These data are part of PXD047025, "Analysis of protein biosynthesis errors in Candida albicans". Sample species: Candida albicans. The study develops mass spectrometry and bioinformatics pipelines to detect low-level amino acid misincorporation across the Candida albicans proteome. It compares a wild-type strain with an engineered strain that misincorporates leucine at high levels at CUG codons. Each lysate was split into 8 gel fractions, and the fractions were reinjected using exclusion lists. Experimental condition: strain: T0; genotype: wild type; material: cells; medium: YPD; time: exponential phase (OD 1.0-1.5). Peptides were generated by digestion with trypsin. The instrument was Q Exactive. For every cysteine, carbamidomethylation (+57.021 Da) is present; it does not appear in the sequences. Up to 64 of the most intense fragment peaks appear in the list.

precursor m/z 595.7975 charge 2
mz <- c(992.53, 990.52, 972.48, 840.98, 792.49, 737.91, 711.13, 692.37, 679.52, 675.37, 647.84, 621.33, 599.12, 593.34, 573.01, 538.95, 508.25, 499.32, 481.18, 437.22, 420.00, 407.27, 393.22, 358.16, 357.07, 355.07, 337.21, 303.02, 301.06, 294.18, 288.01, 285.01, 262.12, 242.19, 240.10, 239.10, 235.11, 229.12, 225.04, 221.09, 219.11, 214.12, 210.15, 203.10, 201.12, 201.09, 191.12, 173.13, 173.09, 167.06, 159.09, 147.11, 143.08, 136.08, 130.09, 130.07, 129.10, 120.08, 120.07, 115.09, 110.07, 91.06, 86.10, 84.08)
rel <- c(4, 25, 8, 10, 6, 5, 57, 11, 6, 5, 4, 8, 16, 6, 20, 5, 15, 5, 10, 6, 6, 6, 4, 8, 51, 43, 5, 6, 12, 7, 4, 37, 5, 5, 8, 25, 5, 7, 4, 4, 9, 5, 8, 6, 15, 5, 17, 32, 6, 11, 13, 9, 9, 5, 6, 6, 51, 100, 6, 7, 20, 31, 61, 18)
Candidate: FASYWELFK 90%
Elemental formula: C61H79N11O14
Calculated monoisotopic mass: 1189.5808 Da
Precursor error: -0.3 ppm
Intensity explained: 33%
Bonds covered: 4 of 8
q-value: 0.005
Protein match: Glycerol-3-phosphate dehydrogenase [NAD(+)] 2 (GPD2, Q59W33)
Residues: 256-264
Neutral mass: 1189.580 Da
Order taken from the database: F1-A2, S3-E6
Assignments: 84.08 (K-NH3 immonium) | 86.10 (L/I immonium) | 120.08 (F immonium) | 129.10 (y1-H2O) | 130.09 (y1-NH3) | 136.08 (Y immonium) | 147.11 (y1) | 159.09 (W immonium) | 191.12 (a2) | 219.11 (b2) | 294.18 (y2) | 407.27 (y3) | 972.48 (y7)